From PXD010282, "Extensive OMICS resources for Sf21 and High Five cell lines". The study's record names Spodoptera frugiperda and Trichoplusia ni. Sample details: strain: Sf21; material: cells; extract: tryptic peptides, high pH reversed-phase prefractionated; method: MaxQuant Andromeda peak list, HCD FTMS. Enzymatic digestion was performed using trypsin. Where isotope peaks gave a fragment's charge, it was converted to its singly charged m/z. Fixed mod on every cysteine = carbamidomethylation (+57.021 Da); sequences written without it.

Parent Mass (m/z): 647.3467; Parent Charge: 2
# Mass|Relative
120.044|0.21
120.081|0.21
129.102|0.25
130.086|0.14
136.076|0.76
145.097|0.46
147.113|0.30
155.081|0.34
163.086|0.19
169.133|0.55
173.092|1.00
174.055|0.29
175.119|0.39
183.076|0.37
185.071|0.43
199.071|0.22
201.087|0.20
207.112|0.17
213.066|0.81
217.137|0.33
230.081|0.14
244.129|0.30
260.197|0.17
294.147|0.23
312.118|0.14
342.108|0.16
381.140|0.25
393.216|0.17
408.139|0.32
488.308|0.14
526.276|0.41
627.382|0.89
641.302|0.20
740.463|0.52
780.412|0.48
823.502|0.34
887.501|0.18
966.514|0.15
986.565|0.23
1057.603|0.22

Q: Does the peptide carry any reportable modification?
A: Yes. The peptide carries the following: oxidation on M5.

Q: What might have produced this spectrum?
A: TAAYM(+15.99)LPILER
Probability: 0.99

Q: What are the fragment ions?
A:
y1 175.12
y5 627.38
y6 740.46
y7 887.50
b2 173.09
b3 244.13
y7-CH4SO 823.50
y8-CH4SO 986.57
y9-CH4SO 1057.60
b2-H2O 155.08
a2 145.10
immonium Y 136.08

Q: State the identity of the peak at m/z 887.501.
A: Assignment for m/z 887.501: y7, i.e. the last 7 residues (MLPILER), charge 1+.

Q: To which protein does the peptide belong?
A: RNA helicase (LOC118277106, A0A9R0EQ90, Spodoptera frugiperda), residues 222 to 232; number of other genes with the same peptide: 3.

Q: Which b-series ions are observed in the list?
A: b2 and b3.

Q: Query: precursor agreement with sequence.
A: -0.8 ppm, based on a calculated m/z of 647.3472.